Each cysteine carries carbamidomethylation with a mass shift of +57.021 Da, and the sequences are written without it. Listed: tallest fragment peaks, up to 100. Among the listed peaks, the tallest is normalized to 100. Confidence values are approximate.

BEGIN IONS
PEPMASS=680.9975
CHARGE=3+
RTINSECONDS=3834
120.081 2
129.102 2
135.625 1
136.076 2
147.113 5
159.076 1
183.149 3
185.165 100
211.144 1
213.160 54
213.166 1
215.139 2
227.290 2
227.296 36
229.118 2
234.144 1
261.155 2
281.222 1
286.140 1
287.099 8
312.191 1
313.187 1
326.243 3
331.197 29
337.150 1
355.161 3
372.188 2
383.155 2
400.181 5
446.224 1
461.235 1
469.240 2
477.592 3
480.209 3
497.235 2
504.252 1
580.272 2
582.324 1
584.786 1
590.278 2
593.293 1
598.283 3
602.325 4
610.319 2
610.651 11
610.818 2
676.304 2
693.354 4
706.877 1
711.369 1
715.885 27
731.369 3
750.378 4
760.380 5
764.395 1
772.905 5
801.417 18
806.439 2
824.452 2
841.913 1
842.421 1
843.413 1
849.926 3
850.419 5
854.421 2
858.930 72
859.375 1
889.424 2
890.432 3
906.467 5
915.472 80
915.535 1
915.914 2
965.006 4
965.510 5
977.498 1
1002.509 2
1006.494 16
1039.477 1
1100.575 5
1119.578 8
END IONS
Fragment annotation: 129.102 is y1-H2O, 136.076 is imm. Y, 147.113 is y1, 159.076 is b2, 261.155 is y2, 372.188 is y3-H2O, 461.235 is y4, 590.278 is y5, 593.293 is b6, 760.380 is y7, 889.424 is y8, 1002.509 is y9, 1039.477 is b10
Leading candidate: TGTYIGIDAM(+15.99)LEGLEAENK 90%
Molecular formula: C87H141N21O33S; Monoisotopic mass: 2039.9721 Da; Precursor error: -0.7 ppm; Matched intensity: 5%; Bonds covered: 9 of 18; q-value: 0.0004; Protein: Receptor-type tyrosine-protein phosphatase C (PTPRC, P08575); Neutral mass: 2039.971 Da; Stretches of unproven order: T1-G2, T3-G6, I7-M10, G13-L14, A16-E17

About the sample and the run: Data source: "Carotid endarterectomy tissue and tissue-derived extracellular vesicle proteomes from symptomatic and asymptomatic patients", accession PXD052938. Species of origin: Homo sapiens. Digestion: trypsin. Instrument: Orbitrap Exploris 480; fragmentation: HCD.